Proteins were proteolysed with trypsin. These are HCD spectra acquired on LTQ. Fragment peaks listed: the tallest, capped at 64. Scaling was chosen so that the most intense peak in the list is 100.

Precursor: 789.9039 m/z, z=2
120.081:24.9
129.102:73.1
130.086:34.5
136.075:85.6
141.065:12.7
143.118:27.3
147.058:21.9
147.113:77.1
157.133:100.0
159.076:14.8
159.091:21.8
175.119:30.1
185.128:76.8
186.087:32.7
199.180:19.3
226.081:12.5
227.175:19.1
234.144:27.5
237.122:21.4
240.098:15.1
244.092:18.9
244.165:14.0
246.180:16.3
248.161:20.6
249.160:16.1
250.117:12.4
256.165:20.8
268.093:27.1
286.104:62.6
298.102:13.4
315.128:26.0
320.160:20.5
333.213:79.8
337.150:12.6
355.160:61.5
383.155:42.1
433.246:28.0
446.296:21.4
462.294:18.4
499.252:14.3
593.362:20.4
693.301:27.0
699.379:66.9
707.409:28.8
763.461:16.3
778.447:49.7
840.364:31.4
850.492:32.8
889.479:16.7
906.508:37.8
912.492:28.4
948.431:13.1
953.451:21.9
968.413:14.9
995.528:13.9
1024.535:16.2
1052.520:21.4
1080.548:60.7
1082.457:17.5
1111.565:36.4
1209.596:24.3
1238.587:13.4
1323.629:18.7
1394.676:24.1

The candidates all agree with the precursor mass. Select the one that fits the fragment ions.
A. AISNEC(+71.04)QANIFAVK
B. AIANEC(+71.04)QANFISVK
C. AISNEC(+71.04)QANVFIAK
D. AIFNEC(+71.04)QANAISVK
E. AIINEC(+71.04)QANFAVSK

B, namely AIANEC(+71.04)QANFISVK. Matching b and y ions: 4 for A, 15 for B, 3 for C, 7 for D and 5 for E.

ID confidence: 90%
Marked peaks:
120.081 → imm. F
129.102 → y1-18
130.086 → y1-17
147.113 → y1
157.133 → a2
185.128 → b2
246.180 → y2
256.165 → b3
315.128 → internal ANE
333.213 → y3
446.296 → y4
499.252 → b5
593.362 → y5
707.409 → y6
778.447 → y7
889.479 → y8-17
906.508 → y8
968.413 → b9-18
1080.548 → y9
1209.596 → y10
1323.629 → y11
1394.676 → y12